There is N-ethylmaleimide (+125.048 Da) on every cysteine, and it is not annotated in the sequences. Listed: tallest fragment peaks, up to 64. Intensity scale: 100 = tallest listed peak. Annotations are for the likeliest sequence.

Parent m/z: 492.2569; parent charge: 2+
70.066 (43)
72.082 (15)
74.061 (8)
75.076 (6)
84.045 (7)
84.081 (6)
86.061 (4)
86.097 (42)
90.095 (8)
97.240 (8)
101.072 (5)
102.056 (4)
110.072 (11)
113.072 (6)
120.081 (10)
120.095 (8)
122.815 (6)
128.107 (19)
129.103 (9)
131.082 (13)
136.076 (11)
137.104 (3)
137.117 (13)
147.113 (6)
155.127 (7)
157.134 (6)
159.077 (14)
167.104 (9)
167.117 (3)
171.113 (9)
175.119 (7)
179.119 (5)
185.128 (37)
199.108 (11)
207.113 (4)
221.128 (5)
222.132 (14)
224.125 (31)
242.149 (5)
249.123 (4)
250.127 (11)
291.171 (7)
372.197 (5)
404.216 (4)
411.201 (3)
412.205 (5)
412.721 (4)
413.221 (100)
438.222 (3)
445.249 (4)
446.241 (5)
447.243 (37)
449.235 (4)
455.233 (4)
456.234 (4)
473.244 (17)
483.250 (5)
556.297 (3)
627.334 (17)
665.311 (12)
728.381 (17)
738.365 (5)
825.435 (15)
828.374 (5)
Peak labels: y7(2+) 413.221, immonium P 70.066, immonium L/I 86.097, y1 185.128, y6 728.381, y5 627.334, y7 825.435, b2 159.077, a2 131.082, TP internal 199.108, TP-28 internal 171.113, immonium T 74.061, immonium E-18 84.045, precursor-18(2+) 483.250, y7-18(2+) 404.216, immonium E 102.056, y8-17(2+) 455.233, y4 556.297, y1-18 167.117
ID: GTPTAELER[Label:13C(6)15N(4)]
Est. probability: 0.99
Formula: C34[13C]6H68N8[15N]4O16 | Monoisotopic mass: 982.4959 Da | Bond coverage: 5 of 8 | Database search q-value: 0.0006

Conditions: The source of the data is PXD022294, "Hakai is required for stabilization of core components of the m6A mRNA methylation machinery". The sample derives from Drosophila melanogaster. Conditions of this sample: strain: S2R+; material: cells; silac mix: Hakai knockdown (heavy) vs lacZ control knockdown (light), forward. Digest: trypsin. Instrument and fragmentation method: Q Exactive Plus, HCD.